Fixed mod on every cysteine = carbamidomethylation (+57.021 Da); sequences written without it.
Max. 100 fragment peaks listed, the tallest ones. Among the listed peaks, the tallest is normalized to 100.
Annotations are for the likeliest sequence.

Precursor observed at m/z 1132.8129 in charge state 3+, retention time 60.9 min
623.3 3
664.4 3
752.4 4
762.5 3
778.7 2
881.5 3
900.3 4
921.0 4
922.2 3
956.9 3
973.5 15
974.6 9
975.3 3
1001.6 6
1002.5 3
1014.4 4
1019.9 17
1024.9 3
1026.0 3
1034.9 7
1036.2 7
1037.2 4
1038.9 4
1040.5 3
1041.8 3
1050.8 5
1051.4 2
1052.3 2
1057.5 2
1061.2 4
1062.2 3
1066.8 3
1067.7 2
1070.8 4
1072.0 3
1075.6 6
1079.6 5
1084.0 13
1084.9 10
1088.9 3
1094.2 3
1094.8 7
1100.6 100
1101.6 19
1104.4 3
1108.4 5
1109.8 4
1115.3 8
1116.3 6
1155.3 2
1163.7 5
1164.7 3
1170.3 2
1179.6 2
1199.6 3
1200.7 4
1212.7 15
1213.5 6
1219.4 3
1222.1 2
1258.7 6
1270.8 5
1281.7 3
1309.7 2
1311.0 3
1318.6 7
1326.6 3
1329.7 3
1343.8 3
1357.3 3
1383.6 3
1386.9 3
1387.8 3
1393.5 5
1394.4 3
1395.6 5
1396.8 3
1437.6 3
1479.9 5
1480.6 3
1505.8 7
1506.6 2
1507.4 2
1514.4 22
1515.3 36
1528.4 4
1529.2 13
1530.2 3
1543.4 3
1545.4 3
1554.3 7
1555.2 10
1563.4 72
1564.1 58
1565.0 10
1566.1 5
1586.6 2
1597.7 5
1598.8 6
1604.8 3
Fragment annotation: 623.3 (y5), 752.4 (y6 +E), 881.5 (y7 +E), 1326.6 (y10 +SY[Phospho]D), 1212.7 (y20++), 973.5 (b9), 1199.6 (b11 +PE), 1395.6 (b13 +PV), 1597.7 (b15 +SD), 1563.4 (b27++), 974.6 (b9 isotope), 1598.8 (b15 isotope)
Putative peptide: VQIPVSHPDPEPVSDNEDDSY[Phospho]DEEVHDPR (prob. 70%); alternatively VQIPVSHPDPEPVSDNEDDS[Phospho]YDEEVHDPR (prob. 25%)

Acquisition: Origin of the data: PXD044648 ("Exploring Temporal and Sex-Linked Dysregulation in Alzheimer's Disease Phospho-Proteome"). Material from Mus musculus was analysed. Protein cleavage by trypsin. Instrument and fragmentation method: LTQ Orbitrap Elite, CID. Fragments were measured at unit resolution, so match them within 0.5 m/z.